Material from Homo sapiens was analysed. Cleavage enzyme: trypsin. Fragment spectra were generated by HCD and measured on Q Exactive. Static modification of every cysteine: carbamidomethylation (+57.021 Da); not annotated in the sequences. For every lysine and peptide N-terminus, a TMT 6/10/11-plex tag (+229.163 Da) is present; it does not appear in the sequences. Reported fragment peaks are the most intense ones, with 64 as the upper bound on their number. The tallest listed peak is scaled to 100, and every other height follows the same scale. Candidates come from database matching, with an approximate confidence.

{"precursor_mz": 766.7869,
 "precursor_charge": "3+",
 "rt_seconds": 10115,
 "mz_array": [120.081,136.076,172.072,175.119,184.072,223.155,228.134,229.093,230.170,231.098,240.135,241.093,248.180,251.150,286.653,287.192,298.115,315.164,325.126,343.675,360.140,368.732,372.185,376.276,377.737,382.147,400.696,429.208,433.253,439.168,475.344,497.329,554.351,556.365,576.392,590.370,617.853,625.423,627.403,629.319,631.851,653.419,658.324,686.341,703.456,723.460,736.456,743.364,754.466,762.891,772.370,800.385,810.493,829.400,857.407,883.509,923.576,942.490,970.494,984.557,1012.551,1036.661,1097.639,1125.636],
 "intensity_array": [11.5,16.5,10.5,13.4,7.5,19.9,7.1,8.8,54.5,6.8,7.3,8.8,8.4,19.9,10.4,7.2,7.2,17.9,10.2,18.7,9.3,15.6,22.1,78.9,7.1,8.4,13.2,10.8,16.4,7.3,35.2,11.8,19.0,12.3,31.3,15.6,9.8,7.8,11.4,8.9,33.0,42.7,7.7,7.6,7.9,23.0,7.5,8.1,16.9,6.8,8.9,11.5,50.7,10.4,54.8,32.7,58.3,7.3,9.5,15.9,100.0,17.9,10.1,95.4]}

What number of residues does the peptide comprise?
Number of residues: 17.

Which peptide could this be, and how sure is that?
GPLGVTEELHIISFTVK (very strong, 99%)

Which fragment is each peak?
{"120.081": "imm(F)", "223.155": "int(LH-CO)", "230.170": "intact tag", "231.098": "int(TE)", "251.150": "int(LH)", "287.192": "b_1", "360.140": "int(TEE)", "376.276": "y_1", "475.344": "y_2", "497.329": "b_3", "554.351": "b_4", "576.392": "y_3", "625.423": "a_5", "631.851": "b_10(2+)", "653.419": "b_5", "723.460": "y_4", "736.456": "b_6-H2O", "754.466": "b_6", "810.493": "y_5", "883.509": "b_7", "923.576": "y_6", "984.557": "a_8", "1012.551": "b_8", "1036.661": "y_7", "1097.639": "a_9", "1125.636": "b_9"}